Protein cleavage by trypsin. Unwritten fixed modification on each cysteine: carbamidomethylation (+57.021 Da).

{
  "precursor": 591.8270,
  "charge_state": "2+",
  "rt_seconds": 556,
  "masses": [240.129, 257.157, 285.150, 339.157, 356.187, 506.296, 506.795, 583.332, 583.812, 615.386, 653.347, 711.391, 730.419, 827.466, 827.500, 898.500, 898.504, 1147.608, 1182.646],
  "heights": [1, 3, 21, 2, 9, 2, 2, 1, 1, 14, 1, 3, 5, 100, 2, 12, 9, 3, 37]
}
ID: GNIAPDGGVVKR (45%); alternatively GNLAPDGGVVKR (45%)
Measured neutral mass: 1181.639 Da
Fragment ions for the first candidate: 257.157 [a3], 285.150 [b3], 339.157 [b4-NH3], 356.187 [b4], 506.296 [y10^2], 506.795 [y10^2 isotope], 615.386 [y6], 730.419 [y7], 827.466 [y8], 898.504 [y9], 1182.646 [precursor]